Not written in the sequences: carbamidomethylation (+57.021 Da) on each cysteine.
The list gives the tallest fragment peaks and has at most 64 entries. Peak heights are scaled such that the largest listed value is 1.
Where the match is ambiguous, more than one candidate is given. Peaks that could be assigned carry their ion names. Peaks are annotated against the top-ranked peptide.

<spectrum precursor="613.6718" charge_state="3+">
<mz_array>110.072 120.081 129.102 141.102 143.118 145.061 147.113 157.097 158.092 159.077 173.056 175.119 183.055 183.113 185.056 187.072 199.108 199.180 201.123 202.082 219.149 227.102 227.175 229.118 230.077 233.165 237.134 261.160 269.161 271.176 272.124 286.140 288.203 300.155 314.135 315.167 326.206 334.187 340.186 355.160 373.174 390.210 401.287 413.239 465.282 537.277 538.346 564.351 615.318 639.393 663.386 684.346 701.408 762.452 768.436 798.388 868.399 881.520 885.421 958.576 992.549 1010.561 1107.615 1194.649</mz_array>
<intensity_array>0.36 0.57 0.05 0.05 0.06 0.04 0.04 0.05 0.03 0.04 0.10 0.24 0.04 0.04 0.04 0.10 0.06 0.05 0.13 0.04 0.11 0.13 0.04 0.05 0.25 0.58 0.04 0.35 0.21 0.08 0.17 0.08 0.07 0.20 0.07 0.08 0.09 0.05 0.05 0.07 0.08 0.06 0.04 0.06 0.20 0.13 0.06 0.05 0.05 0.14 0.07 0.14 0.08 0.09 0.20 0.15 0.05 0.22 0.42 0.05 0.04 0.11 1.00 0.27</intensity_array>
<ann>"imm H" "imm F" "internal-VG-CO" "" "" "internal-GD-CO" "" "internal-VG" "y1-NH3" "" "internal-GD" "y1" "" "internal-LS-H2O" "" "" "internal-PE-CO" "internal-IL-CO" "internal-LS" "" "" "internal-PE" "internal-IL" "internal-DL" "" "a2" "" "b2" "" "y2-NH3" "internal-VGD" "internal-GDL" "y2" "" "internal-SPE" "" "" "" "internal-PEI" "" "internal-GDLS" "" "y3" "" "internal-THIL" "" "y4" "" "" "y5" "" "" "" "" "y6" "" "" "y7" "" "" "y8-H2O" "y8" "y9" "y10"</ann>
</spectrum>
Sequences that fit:
1. IFVGDLSPEIETHILR	99%
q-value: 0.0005; Neutral mass: 1837.994 Da

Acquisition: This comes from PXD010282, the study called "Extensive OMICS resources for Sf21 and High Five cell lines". The study's record names Spodoptera frugiperda and Trichoplusia ni. Recorded for this sample: strain: Sf21; material: cells; extract: tryptic peptides, high pH reversed-phase prefractionated; method: MaxQuant Andromeda peak list, HCD FTMS. The protease here was trypsin. These are deconvoluted peaks, so an ion of higher charge, the precursor included, can appear at its 1+ m/z.